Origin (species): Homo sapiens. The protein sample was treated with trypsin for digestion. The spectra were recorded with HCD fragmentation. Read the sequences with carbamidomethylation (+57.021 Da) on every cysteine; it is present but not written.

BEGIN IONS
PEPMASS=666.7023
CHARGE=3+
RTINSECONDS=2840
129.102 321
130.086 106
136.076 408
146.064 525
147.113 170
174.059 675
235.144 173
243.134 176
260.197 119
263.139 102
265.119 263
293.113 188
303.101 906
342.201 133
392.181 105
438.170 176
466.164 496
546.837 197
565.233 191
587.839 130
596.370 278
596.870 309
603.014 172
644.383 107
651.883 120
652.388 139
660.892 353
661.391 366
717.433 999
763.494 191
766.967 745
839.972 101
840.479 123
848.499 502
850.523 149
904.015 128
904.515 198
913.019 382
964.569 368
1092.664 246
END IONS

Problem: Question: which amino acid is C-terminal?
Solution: Lysine (K)

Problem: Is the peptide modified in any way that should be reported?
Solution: Yes. Modification(s): acetylation on the N-terminus.

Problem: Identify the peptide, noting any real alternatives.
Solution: (+42.01)-MEYVLEVKNSPRHLLK
Conf.: almost certain, 99%

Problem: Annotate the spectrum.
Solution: 717.433 = y12^2; 303.101 = b2; 766.967 = y13^2; 174.059 = b1; 146.064 = a1; 848.499 = y14^2; 466.164 = b3; 136.076 = Imm-Y; 913.019 = y15^2; 964.569 = y8; 661.391 = y11^2 isotope; 660.892 = y11^2; 129.102 = y1-H2O; 596.870 = y10^2 isotope; 596.370 = y10^2; 265.119 = int. EY-CO; 1092.664 = y9; 904.515 = y15-NH3^2; 546.837 = y9^2; 565.233 = b4; 763.494 = y6; 293.113 = int. EY; 243.134 = int. LE; 438.170 = a3; 235.144 = int. YV-CO; 147.113 = y1; 850.523 = y7; 652.388 = y11-H2O^2 isotope; 342.201 = int. VLE; 904.015 = y15-H2O^2; 651.883 = y11-H2O^2; 260.197 = y2; 130.086 = y1-NH3; 392.181 = int. EYV; 263.139 = int. YV